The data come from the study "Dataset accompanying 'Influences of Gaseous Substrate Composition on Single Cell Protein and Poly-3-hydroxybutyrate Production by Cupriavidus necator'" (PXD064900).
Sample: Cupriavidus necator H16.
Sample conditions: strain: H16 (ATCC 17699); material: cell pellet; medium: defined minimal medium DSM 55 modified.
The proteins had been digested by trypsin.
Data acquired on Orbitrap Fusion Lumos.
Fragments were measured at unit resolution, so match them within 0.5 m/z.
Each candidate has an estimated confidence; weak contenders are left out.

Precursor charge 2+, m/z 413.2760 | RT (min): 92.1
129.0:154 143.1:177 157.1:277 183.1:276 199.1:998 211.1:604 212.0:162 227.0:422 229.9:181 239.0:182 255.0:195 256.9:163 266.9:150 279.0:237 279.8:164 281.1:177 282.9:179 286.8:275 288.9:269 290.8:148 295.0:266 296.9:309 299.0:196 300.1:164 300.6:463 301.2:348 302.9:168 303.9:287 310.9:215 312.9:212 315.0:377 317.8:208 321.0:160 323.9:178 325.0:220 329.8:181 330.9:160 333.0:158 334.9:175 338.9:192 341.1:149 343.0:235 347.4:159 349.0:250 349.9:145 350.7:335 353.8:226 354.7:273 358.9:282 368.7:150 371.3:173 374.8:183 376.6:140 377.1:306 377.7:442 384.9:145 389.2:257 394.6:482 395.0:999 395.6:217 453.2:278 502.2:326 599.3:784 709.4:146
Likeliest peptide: LLPLLEK
Estimated probability: 75%
Also possible: another sequence or form [25%]
Neutral mass: 824.537 Da
Assigned peaks:
129.0: y1-H2O
199.1: a2
227.0: b2
300.6: y5^2+
389.2: y3
502.2: y4
599.3: y5